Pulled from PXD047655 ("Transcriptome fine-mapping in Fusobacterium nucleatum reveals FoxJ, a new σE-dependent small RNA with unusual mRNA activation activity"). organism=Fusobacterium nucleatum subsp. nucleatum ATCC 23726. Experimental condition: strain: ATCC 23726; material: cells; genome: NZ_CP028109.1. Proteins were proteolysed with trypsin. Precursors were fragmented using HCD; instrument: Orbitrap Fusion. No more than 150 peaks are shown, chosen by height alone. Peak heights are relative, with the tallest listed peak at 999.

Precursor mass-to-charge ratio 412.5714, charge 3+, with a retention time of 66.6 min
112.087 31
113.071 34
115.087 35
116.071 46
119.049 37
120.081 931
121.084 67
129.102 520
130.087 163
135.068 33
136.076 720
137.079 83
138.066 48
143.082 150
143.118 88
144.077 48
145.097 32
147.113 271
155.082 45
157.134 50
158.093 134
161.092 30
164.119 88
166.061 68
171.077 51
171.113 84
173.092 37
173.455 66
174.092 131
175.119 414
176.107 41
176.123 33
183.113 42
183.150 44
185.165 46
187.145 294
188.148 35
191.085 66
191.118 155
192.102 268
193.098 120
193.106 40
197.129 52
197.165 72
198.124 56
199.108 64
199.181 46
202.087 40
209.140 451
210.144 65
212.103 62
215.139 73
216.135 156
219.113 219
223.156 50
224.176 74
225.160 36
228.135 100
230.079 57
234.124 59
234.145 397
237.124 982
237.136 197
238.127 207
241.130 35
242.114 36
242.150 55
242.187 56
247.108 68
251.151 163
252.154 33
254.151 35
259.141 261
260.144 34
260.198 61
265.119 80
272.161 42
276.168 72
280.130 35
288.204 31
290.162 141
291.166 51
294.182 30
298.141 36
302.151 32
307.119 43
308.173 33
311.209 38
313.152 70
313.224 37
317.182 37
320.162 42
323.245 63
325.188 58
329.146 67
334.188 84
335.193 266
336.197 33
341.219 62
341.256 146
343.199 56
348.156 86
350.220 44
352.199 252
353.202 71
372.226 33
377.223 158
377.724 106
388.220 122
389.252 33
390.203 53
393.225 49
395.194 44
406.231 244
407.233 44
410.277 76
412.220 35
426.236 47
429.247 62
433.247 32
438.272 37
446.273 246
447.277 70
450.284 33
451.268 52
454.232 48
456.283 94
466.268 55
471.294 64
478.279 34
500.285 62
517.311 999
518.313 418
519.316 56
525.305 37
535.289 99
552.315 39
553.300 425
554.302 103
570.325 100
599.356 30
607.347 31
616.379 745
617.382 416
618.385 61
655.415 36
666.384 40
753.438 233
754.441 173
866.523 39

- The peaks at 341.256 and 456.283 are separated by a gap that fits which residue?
  Delta = 115.027; match: aspartate (D) (residue mass 115.027).

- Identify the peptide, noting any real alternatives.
  KLVDNIFATSK (99%)

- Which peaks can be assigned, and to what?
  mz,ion
120.081,imm. F
121.084,imm. F M+1
129.102,y1-H2O
130.087,y1-NH3
147.113,y1
216.135,y2-H2O
224.176,b2-H2O
225.160,b2-NH3
234.145,y2
242.187,b2
302.151,int(FAT-H2O)
317.182,y3-H2O
320.162,int(FAT)
323.245,b3-H2O
329.146,int(VDN)
335.193,y3
336.197,y3 M+1
341.256,b3
388.220,y4-H2O
406.231,y4
407.233,y4 M+1
433.247,int(IFAT)
438.272,b4-H2O
456.283,b4
535.289,y5-H2O
552.315,b5-H2O
553.300,y5
554.302,y5 M+1
570.325,b5
666.384,y6
Probably co-isolated: TYTLHVAGLTR, 3+, precursor 411.23. Ions: y1 175.119, b2 265.119, y2 276.168, y3 389.252, y4 446.273, y5 517.311, y6 616.379, y7 753.438, y8 866.523